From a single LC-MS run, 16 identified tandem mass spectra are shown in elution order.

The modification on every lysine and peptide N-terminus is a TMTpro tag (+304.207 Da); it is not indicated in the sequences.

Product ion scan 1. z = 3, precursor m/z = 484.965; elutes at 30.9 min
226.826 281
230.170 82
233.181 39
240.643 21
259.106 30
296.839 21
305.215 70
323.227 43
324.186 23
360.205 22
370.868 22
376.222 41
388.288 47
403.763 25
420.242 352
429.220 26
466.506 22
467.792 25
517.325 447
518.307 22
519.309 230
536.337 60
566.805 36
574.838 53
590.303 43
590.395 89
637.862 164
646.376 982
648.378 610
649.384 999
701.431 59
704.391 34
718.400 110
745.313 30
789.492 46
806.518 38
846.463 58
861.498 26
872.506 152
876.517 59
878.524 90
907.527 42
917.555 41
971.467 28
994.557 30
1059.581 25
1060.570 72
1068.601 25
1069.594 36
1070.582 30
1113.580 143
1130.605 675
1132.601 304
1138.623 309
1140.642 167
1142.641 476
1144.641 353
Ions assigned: y6^2 = 517.325 | b1 = 420.242 | b2 = 519.309 | b4 = 718.400 | y2-NH3 = 590.395 | tag ion = 305.215 | b5 = 846.463 | y4-NH3 = 789.492 | y5-NH3 = 917.555 | y4 = 806.518 | y5^2 = 467.792 | y4^2 = 403.763
Peptide: DVQAQKR
ID confidence: 99%

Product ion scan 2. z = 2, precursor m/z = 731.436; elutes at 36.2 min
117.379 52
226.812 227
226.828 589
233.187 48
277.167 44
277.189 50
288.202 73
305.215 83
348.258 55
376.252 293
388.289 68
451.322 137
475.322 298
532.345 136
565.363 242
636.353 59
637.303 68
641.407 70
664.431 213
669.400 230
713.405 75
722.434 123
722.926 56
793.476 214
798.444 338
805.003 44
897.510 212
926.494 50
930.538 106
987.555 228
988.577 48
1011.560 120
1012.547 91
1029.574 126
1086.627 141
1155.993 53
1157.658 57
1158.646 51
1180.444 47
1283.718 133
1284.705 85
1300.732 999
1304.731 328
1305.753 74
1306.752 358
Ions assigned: b5 = 798.444 | b2 = 475.322 | b1 = 376.252 | y2 = 565.363 | b4 = 669.400 | y6 = 987.555 | y4 = 793.476 | y3 = 664.431 | b6 = 897.510 | y7 = 1086.627 | y1 = 451.322 | b3 = 532.345 | prec-H2O^2 = 722.434 | b7 = 1011.560 | y5 = 930.538 | tag ion = 305.215 | a4 = 641.407 | prec-NH3^2 = 722.926 | a1 = 348.258
Peptide: AVGHEVNK
ID confidence: 99%

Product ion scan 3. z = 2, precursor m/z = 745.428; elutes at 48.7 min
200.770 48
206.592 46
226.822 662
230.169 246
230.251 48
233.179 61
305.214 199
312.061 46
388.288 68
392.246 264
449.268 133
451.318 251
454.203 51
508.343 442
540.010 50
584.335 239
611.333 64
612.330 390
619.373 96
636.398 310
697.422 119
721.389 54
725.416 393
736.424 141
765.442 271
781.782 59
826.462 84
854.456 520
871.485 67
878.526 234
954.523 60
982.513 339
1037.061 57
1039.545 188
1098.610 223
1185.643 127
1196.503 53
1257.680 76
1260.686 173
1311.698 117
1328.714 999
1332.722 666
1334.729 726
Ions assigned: b5 = 854.456 | y2 = 508.343 | b4 = 725.416 | b3 = 612.330 | b6 = 982.513 | y3 = 636.398 | y4 = 765.442 | b1 = 392.246 | y1 = 451.318 | a3 = 584.335 | y5 = 878.526 | y7 = 1098.610 | tag ion = 305.214 | b7 = 1039.545 | prec-H2O^2 = 736.424 | b2 = 449.268 | a4 = 697.422 | y3-NH3 = 619.373 | a5 = 826.462 | a6 = 954.523
Peptide: SGYLEQGK
ID confidence: 99%

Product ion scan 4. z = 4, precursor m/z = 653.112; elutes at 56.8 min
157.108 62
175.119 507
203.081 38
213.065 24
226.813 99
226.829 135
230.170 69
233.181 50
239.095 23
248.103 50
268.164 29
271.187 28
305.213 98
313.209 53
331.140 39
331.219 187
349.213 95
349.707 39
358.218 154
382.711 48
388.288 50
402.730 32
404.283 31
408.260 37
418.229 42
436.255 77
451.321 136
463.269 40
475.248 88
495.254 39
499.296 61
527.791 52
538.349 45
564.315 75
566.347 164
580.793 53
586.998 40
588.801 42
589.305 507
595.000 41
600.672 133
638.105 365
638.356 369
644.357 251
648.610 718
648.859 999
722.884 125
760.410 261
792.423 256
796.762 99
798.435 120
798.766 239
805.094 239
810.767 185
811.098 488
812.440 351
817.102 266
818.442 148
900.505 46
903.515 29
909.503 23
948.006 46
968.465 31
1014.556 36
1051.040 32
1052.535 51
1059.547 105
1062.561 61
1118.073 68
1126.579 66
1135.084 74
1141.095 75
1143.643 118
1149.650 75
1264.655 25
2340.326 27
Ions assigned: prec-NH3^4 = 648.859 | prec-H2O^4 = 648.610 | y1 = 175.119 | b15^3 = 812.440 | b14^3 = 760.410 | b4 = 792.423 | y2 = 331.219 | y5^2 = 358.218 | tag ion = 305.213 | y5-H2O^2 = 349.213 | b1 = 436.255 | b2 = 564.315 | y1-H2O = 157.108 | y2-H2O = 313.209 | y8-H2O^2 = 527.791 | y12-H2O^2 = 900.505 | b11^2 = 948.006 | y7-H2O^2 = 463.269 | y5-NH3^2 = 349.707 | a1 = 408.260 | y14-H2O^2 = 1014.556 | y12^2 = 909.503
Peptide: MQIDSKPEELDRLDRR
ID confidence: 90%

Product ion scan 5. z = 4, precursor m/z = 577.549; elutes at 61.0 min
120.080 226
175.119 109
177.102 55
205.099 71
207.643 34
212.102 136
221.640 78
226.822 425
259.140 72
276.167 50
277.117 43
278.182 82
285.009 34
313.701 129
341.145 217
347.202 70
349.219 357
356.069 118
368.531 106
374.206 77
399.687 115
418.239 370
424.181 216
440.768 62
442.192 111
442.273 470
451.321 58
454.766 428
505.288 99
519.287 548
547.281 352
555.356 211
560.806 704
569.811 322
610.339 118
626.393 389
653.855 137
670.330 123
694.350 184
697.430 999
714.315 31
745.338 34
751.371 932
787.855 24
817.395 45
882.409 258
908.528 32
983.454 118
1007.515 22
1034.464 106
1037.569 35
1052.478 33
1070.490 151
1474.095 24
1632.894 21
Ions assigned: b4 = 697.430 | y7 = 751.371 | b8-H2O^2 = 560.806 | b7^2 = 519.287 | b1 = 442.273 | b6^2 = 454.766 | b3 = 626.393 | y4 = 418.239 | b4^2 = 349.219 | y5 = 547.281 | b8^2 = 569.811 | y8 = 882.409 | imm(F) = 120.080 | internal PNE = 341.145 | b2 = 555.356 | y6 = 694.350 | y10 = 1070.490 | b10-H2O^2 = 653.855 | internal PN = 212.102 | b3^2 = 313.701 | y9 = 983.454 | b9-H2O^2 = 610.339 | internal PNET = 442.192 | y1 = 175.119 | b2^2 = 278.182 | b1^2 = 221.640 | y2-NH3 = 259.140 | internal GF = 205.099 | y3 = 347.202 | internal GF-CO = 177.102 | y2 = 276.167 | internal FE = 277.117 | b7 = 1037.569 | y10-H2O = 1052.478 | b6 = 908.528
Peptide: HIAAPNETVSTMGFEAATR
ID confidence: 99%

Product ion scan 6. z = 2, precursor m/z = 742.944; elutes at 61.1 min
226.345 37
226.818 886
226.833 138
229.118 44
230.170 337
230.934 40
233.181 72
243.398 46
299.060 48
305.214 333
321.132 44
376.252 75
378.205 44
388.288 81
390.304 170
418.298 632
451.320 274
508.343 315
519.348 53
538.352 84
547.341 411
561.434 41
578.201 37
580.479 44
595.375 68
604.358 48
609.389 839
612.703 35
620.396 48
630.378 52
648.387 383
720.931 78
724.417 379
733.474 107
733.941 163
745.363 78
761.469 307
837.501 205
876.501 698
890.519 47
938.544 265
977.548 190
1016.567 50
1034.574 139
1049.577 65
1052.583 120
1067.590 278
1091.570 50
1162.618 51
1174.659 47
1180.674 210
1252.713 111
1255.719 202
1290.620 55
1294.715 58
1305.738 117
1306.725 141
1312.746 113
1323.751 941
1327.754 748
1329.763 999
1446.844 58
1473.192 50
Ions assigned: y3 = 609.389 | b5 = 876.501 | b1 = 418.298 | b2 = 547.341 | b3 = 648.387 | y4 = 724.417 | tag ion = 305.214 | y2 = 508.343 | b4 = 761.469 | y7 = 1067.590 | y1 = 451.320 | y6 = 938.544 | y5 = 837.501 | b6 = 977.548 | a1 = 390.304 | prec-H2O^2 = 733.941 | b7 = 1034.574 | a4 = 733.474 | y7-H2O = 1049.577 | a2 = 519.348 | b3-H2O = 630.378 | b7-H2O = 1016.567 | a3 = 620.396 | internal LD = 229.118
Peptide: LETLDTGK
ID confidence: 99%

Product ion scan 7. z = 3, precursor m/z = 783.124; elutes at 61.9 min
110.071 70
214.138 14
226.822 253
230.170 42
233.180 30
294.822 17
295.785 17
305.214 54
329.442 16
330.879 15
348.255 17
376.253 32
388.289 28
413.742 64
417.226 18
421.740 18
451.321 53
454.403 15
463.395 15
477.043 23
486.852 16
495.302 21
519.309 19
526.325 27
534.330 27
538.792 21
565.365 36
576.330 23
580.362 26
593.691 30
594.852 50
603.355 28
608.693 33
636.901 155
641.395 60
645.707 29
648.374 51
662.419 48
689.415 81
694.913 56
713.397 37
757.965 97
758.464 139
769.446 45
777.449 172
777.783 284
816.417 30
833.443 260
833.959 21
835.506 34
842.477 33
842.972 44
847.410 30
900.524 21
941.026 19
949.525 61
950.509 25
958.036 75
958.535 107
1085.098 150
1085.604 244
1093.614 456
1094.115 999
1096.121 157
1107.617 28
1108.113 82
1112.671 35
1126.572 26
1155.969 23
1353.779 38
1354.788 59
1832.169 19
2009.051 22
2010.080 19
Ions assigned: prec-NH3^3+i = 777.783 | b5 = 833.443 | prec-NH3^3 = 777.449 | y8^2 = 636.901 | y10^2+i = 758.464 | y10^2 = 757.965 | tag ion = 305.214 | y1 = 451.321 | b11-NH3^2 = 769.446 | b12^2+i = 842.972 | y2 = 565.365 | b12^2 = 842.477 | b1 = 376.253 | b5-NH3 = 816.417 | b12-NH3^2 = 833.959 | b5^2 = 417.226 | a1 = 348.255
Peptide: ARGEDIEPLRLEVNK
ID confidence: 90%

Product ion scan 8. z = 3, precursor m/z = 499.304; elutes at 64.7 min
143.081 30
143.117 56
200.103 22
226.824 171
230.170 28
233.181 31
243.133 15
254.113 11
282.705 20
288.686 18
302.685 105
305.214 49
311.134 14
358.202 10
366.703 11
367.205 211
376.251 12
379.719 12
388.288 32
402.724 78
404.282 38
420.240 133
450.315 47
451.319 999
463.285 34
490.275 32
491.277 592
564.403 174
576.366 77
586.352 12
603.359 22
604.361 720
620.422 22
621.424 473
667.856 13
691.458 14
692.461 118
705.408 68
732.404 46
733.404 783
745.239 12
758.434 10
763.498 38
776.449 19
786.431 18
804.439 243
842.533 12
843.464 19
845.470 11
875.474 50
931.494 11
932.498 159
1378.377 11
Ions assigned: y1 = 451.319 | b4 = 733.404 | b3 = 604.361 | b2 = 491.277 | y3 = 621.424 | b5 = 804.439 | y2 = 564.403 | b7 = 932.498 | b1 = 420.240 | y4 = 692.461 | a3 = 576.366 | a4 = 705.408 | b6 = 875.474 | tag ion = 305.214 | y5 = 763.498 | a2 = 463.285 | internal AA = 143.081 | internal AAG = 200.103 | y2^2 = 282.705 | a5 = 776.449 | b5-H2O = 786.431 | internal LE = 243.133 | b3-H2O = 586.352
Peptide: DALEAAGLK
ID confidence: 99%

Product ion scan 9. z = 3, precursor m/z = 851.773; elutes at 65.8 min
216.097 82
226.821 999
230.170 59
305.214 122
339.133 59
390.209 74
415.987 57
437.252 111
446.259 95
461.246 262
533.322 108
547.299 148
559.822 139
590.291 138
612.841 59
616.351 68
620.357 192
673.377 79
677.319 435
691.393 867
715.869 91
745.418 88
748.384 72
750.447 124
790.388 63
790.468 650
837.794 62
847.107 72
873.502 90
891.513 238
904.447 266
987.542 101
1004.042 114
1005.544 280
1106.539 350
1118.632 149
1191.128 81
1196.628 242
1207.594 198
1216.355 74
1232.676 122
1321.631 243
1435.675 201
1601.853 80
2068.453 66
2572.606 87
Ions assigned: b4 = 691.393 | b5 = 790.468 | y6 = 677.319 | y10 = 1106.539 | b7 = 1005.544 | y8 = 904.447 | y4 = 461.246 | y12 = 1321.631 | b6 = 891.513 | y13 = 1435.675 | y11 = 1207.594 | b3 = 620.357 | b8 = 1118.632 | y5 = 590.291 | b9 = 1232.676 | tag ion = 305.214 | b2 = 533.322 | b7-H2O = 987.542 | b6-H2O = 873.502 | internal TN = 216.097 | b4-H2O = 673.377 | y3 = 390.209
Peptide: LDSAVTNLNNTTTNLSEAQSR
ID confidence: 99%

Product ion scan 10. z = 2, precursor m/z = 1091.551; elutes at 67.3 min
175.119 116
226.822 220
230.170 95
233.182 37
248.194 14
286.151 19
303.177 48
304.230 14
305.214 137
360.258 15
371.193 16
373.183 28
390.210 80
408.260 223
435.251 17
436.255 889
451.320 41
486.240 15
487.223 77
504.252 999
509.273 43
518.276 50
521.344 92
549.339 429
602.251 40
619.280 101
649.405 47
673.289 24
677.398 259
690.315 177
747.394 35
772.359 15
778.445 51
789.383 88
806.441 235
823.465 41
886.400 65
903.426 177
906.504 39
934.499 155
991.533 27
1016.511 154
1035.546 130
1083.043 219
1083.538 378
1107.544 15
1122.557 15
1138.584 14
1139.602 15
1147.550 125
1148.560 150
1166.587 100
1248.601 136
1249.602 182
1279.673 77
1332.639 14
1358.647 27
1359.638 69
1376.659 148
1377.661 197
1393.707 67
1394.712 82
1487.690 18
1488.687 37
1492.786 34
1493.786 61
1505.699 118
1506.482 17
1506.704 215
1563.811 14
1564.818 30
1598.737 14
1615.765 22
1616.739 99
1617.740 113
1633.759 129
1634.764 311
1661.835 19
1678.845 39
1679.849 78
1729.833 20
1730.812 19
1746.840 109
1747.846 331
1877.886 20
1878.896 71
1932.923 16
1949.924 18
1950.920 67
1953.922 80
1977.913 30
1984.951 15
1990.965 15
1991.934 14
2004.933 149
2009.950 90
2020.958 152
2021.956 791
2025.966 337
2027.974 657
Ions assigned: y5 = 504.252 | b1 = 436.255 | b2 = 549.339 | prec-NH3^2+i = 1083.538 | b3 = 677.398 | b4 = 806.441 | a1 = 408.260 | prec-NH3^2 = 1083.043 | y13+i = 1377.661 | y12+i = 1249.602 | y9 = 903.426 | y7 = 690.315 | b5 = 934.499 | y10 = 1016.511 | y11+i = 1148.560 | y13 = 1376.659 | tag ion = 305.214 | y12 = 1248.601 | b6 = 1035.546 | y15 = 1633.759 | y11 = 1147.550 | y14 = 1505.699 | y1 = 175.119 | y15-NH3+i = 1617.740 | y16 = 1746.840 | y6 = 619.280 | b7 = 1166.587 | y15-NH3 = 1616.739 | a2 = 521.344 | y8 = 789.383 | b9+i = 1394.712 | y4 = 390.210 | b12+i = 1679.849 | y5-NH3 = 487.223 | b8 = 1279.673 | y13-NH3 = 1359.638 | b9 = 1393.707 | y9-NH3 = 886.400 | a4 = 778.445 | y3 = 303.177 | a3 = 649.405 | y6-NH3 = 602.251 | a5 = 906.504 | b12 = 1678.845 | y14-NH3 = 1488.687 | b10 = 1492.786 | y4-NH3 = 373.183 | y13-H2O = 1358.647 | y7-NH3 = 673.289 | y3-NH3 = 286.151 | y14-H2O = 1487.690 | internal IQE = 371.193 | y5-H2O = 486.240 | b16-NH3 = 1990.965 | y8-NH3 = 772.359 | b11 = 1563.811
Peptide: MIQEQTMLNVADNSGAR
ID confidence: 99%

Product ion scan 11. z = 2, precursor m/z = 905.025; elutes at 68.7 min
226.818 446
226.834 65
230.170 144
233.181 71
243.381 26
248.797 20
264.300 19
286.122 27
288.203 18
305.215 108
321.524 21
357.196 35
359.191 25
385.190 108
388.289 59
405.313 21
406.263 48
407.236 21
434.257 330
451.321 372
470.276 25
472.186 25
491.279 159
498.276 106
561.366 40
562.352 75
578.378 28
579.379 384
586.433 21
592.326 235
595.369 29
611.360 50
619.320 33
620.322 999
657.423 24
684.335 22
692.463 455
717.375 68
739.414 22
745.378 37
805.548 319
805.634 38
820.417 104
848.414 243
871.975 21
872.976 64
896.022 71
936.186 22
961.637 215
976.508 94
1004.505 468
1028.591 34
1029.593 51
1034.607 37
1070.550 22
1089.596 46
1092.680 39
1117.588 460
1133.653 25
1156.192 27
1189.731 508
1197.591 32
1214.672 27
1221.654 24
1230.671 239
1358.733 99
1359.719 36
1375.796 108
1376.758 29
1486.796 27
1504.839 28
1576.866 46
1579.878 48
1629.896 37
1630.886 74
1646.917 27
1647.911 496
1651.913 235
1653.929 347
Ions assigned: b3 = 620.322 | y8 = 1189.731 | b7 = 1004.505 | b8 = 1117.588 | y3 = 692.463 | y2 = 579.379 | y1 = 451.321 | b1 = 434.257 | y4 = 805.548 | b5 = 848.414 | b9 = 1230.671 | a3 = 592.326 | y6 = 961.637 | b2 = 491.279 | tag ion = 305.215 | y10 = 1375.796 | internal PMGV = 385.190 | internal PMGVI = 498.276 | a5 = 820.417 | b10 = 1358.733 | a7 = 976.508 | y2-NH3 = 562.352 | prec-H2O^2 = 896.022 | b4 = 717.375 | internal PMGVII = 611.360 | a1 = 406.263 | a8 = 1089.596 | y2-H2O = 561.366 | y7 = 1092.680 | y8^2 = 595.369 | internal PMG = 286.122
Peptide: EGEPMGVIIQK
ID confidence: 99%

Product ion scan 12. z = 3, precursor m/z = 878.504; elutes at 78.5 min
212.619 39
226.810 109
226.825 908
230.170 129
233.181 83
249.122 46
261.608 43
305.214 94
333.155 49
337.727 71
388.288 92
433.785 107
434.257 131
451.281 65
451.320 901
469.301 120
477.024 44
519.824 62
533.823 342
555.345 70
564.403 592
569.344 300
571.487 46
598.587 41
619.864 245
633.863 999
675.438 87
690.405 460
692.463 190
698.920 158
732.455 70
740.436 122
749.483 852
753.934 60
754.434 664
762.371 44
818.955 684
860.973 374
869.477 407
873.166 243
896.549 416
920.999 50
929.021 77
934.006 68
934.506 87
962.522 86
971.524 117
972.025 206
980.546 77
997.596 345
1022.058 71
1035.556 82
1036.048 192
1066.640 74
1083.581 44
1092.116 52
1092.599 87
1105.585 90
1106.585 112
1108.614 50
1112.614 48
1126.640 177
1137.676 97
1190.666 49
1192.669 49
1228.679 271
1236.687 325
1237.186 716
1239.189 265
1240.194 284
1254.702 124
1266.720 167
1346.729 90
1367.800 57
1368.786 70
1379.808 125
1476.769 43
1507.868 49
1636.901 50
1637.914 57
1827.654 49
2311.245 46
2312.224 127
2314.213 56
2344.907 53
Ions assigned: b6^2 = 633.863 | y1 = 451.320 | y4 = 749.483 | b9^2 = 818.955 | b8^2 = 754.434 | y2 = 564.403 | b7^2 = 690.405 | y5 = 896.549 | b10^2 = 869.477 | b10-NH3^2 = 860.973 | y6 = 997.596 | b4^2 = 533.823 | y8-H2O = 1236.687 | b5^2 = 569.344 | b12^2+i = 972.025 | y3 = 692.463 | y7 = 1126.640 | b6 = 1266.720 | b1 = 434.257 | b7 = 1379.808 | y8 = 1254.702 | b3^2 = 469.301 | b12^2 = 971.524 | b2^2 = 433.785 | b5 = 1137.676 | tag ion = 305.214 | b11-NH3^2 = 934.506 | y3-NH3 = 675.438 | b12-H2O^2 = 962.522 | b13^2 = 1035.556 | b4 = 1066.640 | y4-NH3 = 732.455 | b11-H2O^2 = 934.006 | b9+i = 1637.914 | b9 = 1636.901 | internal FGQ = 333.155 | b8 = 1507.868 | internal TF = 249.122 | b14-NH3^2 = 1083.581
Peptide: EKAEAELQETFGQLK
ID confidence: 99%

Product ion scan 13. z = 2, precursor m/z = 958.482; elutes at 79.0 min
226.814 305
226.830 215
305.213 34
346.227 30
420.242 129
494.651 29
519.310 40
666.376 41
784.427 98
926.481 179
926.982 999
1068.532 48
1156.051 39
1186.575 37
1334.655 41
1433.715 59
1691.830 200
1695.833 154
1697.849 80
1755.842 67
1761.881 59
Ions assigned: prec-CH4SO^2 = 926.481 | b1 = 420.242 | y7-CH4SO = 784.427 | b7 = 1068.532 | b3 = 666.376 | b2 = 519.310 | tag ion = 305.213
Peptide: DVFMGVDELQVGM(ox)R
ID confidence: 85%

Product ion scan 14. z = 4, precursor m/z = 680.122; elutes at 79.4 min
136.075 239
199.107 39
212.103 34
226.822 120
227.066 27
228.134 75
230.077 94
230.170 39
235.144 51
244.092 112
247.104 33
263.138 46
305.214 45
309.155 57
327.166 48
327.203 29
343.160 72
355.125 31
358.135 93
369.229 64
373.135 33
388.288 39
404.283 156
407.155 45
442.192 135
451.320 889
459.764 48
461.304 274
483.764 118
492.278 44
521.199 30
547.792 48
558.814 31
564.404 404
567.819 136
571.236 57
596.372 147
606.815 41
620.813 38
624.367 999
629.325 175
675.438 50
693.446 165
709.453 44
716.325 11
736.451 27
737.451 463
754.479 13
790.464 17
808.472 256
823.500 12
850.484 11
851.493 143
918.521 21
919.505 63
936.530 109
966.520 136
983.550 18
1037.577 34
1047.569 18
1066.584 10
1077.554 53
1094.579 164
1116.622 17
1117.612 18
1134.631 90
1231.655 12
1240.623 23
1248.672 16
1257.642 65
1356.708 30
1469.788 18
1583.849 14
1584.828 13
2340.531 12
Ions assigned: b3 = 624.367 | y1 = 451.320 | b4 = 737.451 | y2 = 564.404 | b2 = 461.304 | y4 = 808.472 | imm(Y) = 136.075 | y3 = 693.446 | b7 = 1094.579 | b1 = 404.283 | a3 = 596.372 | b5 = 851.493 | b6 = 966.520 | y7^2 = 567.819 | internal PTQD = 442.192 | internal DQ = 244.092 | y5 = 936.530 | internal ND = 230.077 | internal NDQ = 358.135 | y7 = 1134.631 | internal IN = 228.134 | internal IND = 343.160 | b8 = 1257.642 | y5-NH3 = 919.505 | internal PTQDE = 571.236 | internal PTQ-H2O = 309.155 | b7-NH3 = 1077.554 | internal YV-CO = 235.144 | y3-H2O = 675.438 | y5-H2O^2 = 459.764 | internal PTQ = 327.166 | internal YV = 263.138 | tag ion = 305.214 | internal DQY = 407.155 | a4 = 709.453 | internal PT = 199.107 | internal NP = 212.103 | y6 = 1037.577 | internal QDE = 373.135 | internal QDE-H2O = 355.125 | y7-H2O^2 = 558.814 | internal NDQY = 521.199 | b9 = 1356.708 | internal VLN = 327.203 | b8-NH3 = 1240.623 | y5-H2O = 918.521 | y7-NH3 = 1117.612 | b10 = 1469.788 | y4-H2O = 790.464 | y7-H2O = 1116.622 | y8 = 1248.672 | b11 = 1583.849 | a5 = 823.500 | y8-NH3 = 1231.655 | a7 = 1066.584
Peptide: VGYINDQYVLNPTQDELK
ID confidence: 99%

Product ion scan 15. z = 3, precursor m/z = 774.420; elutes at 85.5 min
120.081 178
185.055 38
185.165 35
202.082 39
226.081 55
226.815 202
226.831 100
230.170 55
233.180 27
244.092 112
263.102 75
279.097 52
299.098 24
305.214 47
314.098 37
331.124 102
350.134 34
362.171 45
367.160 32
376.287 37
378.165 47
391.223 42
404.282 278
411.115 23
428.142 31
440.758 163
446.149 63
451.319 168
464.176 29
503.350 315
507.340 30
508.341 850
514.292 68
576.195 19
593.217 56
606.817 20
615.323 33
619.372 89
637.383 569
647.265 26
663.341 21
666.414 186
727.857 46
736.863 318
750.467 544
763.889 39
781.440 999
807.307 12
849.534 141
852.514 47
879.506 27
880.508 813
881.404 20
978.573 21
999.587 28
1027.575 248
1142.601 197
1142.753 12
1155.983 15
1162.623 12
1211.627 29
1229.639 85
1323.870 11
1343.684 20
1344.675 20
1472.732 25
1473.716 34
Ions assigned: b4 = 781.440 | y2 = 508.341 | b5 = 880.508 | y3 = 637.383 | y4 = 750.467 | b2 = 503.350 | b1 = 404.282 | b6 = 1027.575 | b7 = 1142.601 | b3 = 666.414 | imm(F) = 120.081 | y1 = 451.319 | y5 = 849.534 | internal NE = 244.092 | internal SNE = 331.124 | y3-H2O = 619.372 | b8 = 1229.639 | internal FD = 263.102 | internal DSNE = 446.149 | internal NE-H2O = 226.081 | internal YD = 279.097 | tag ion = 305.214 | a5 = 852.514 | internal VYD = 378.165 | internal DVF = 362.171 | internal SN = 202.082 | a1 = 376.287 | internal FDS = 350.134 | internal FDSN = 464.176 | b8-H2O = 1211.627 | a6 = 999.587 | b10 = 1472.732 | y6 = 978.573 | b9 = 1343.684 | y8-NH3 = 1162.623
Peptide: VVYDVFDSNEVLEGK
ID confidence: 99%

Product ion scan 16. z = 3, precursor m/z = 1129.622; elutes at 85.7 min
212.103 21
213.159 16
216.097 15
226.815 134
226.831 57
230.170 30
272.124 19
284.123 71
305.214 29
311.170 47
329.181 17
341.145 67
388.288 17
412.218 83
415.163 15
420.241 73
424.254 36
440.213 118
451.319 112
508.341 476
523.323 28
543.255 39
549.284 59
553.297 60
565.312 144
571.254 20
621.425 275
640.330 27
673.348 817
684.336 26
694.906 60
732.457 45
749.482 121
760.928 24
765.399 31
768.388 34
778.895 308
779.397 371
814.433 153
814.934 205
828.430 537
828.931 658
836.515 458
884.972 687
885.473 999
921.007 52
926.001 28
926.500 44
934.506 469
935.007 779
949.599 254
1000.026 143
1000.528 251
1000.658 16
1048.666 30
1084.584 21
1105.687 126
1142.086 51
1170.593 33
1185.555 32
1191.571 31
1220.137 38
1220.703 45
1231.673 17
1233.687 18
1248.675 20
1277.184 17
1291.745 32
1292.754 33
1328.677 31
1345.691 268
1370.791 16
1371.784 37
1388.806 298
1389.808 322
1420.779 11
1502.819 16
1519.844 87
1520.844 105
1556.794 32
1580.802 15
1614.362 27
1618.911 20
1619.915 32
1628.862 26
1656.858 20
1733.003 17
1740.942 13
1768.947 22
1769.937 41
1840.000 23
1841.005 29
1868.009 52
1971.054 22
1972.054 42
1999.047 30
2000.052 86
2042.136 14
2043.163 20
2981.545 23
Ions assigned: b13^2+i = 885.473 | b9^2 = 673.348 | b14^2+i = 935.007 | b13^2 = 884.972 | b12^2+i = 828.931 | b12^2 = 828.430 | y2 = 508.341 | b14^2 = 934.506 | y5 = 836.515 | b11^2+i = 779.397 | y11+i = 1389.808 | b11^2 = 778.895 | y11 = 1388.806 | y3 = 621.425 | b9 = 1345.691 | y6 = 949.599 | b15^2+i = 1000.528 | b7^2 = 565.312 | b15^2 = 1000.026 | y8 = 1105.687 | y4 = 749.482 | internal PADGV = 440.213 | y1 = 451.319 | y12+i = 1520.844 | y12 = 1519.844 | b1 = 420.241 | internal PAD = 284.123 | internal PADG = 341.145 | y11^2 = 694.906 | internal PADGVI = 553.297 | b2 = 549.284 | b14 = 1868.009 | internal PNV = 311.170 | y4-NH3 = 732.457 | y9 = 1220.703 | b14-NH3^2+i = 926.500 | a15+i = 1972.054 | b13+i = 1769.937 | y11-NH3 = 1371.784 | internal PNVL = 424.254 | y10+i = 1292.754 | y13+i = 1619.915 | y10 = 1291.745 | b11 = 1556.794 | y7 = 1048.666 | b15 = 1999.047 | tag ion = 305.214 | a14+i = 1841.005 | b14-NH3^2 = 926.001 | internal PNVLV = 523.323 | a14 = 1840.000 | b13 = 1768.947 | a15 = 1971.054 | internal PN = 212.103 | y13 = 1618.911 | internal DGV = 272.124 | internal ISQ = 329.181 | internal VL = 213.159 | y11-H2O = 1370.791 | y12-NH3 = 1502.819 | internal SQ = 216.097 | internal MPAD = 415.163 | a13 = 1740.942
Peptide: DEVRPIDTDPNVLVMPADGVISQLGK
ID confidence: 99%

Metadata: The protein sample was treated with trypsin for digestion. Spectrometer: Orbitrap Fusion Lumos.